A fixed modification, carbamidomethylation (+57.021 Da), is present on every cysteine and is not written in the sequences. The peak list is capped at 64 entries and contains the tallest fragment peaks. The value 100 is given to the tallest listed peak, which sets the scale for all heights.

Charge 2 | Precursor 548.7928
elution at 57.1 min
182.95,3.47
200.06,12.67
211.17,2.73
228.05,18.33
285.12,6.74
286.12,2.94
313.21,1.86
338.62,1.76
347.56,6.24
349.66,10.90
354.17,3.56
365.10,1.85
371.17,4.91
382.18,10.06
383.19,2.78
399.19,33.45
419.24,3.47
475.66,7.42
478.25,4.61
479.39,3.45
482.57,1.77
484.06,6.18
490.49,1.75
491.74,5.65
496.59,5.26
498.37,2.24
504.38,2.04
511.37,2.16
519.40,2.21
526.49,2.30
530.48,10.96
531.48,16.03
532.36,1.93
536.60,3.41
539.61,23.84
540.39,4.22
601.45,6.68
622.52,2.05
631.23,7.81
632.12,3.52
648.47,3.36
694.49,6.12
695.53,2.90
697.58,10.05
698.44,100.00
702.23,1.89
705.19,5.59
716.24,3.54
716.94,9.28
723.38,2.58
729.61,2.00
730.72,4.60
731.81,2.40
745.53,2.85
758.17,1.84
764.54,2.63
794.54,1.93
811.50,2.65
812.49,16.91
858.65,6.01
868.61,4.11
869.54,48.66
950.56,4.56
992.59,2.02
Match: NLGNPPFATR[Label:13C(6)15N(4)]
ID confidence: almost certain
Modifications: a heavy SILAC label on R10
Monoisotopic mass: 1095.5701 Da
Precursor mass error: +0.9 ppm
Matched intensity: 62%
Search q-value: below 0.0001
From protein: Uncharacterized protein (NWMN_0530, A0A0H3KEM8)
Precursor neutral mass: 1095.571 Da
Fragment assignments:
182.95,3.47 [n/a]
200.06,12.67 [a_2+]
211.17,2.73 [b_2-NH3+]
228.05,18.33 [b_2+]
285.12,6.74 [b_3+]
286.12,2.94 [n/a]
313.21,1.86 [n/a]
338.62,1.76 [n/a]
347.56,6.24 [n/a]
349.66,10.90 [y_6++]
354.17,3.56 [n/a]
365.10,1.85 [n/a]
371.17,4.91 [a_4+]
382.18,10.06 [b_4-NH3+]
383.19,2.78 [b_4-NH3+ M+1]
399.19,33.45 [b_4+]
419.24,3.47 [n/a]
475.66,7.42 [n/a]
478.25,4.61 [b_5-H2O+]
479.39,3.45 [n/a]
482.57,1.77 [n/a]
484.06,6.18 [n/a]
490.49,1.75 [n/a]
491.74,5.65 [n/a]
496.59,5.26 [n/a]
498.37,2.24 [n/a]
504.38,2.04 [y_4+]
511.37,2.16 [n/a]
519.40,2.21 [n/a]
526.49,2.30 [n/a]
530.48,10.96 [n/a]
531.48,16.03 [n/a]
532.36,1.93 [n/a]
536.60,3.41 [n/a]
539.61,23.84 [parent-H2O++]
540.39,4.22 [n/a]
601.45,6.68 [y_5+]
622.52,2.05 [n/a]
631.23,7.81 [n/a]
632.12,3.52 [n/a]
648.47,3.36 [n/a]
694.49,6.12 [n/a]
695.53,2.90 [n/a]
697.58,10.05 [n/a]
698.44,100.00 [y_6+]
702.23,1.89 [n/a]
705.19,5.59 [n/a]
716.24,3.54 [n/a]
716.94,9.28 [n/a]
723.38,2.58 [b_7-NH3+]
729.61,2.00 [n/a]
730.72,4.60 [n/a]
731.81,2.40 [n/a]
745.53,2.85 [n/a]
758.17,1.84 [n/a]
764.54,2.63 [n/a]
794.54,1.93 [n/a]
811.50,2.65 [b_8+]
812.49,16.91 [y_7+]
858.65,6.01 [n/a]
868.61,4.11 [n/a]
869.54,48.66 [y_8+]
950.56,4.56 [n/a]
992.59,2.02 [n/a]

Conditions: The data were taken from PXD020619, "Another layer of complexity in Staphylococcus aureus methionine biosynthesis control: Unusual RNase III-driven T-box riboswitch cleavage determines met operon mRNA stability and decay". The sample was obtained from Staphylococcus aureus subsp. aureus str. Newman. Protein digestion was performed with trypsin. For these spectra the fragmentation method was CID. Fragments were measured at unit resolution, so match them within 0.5 m/z.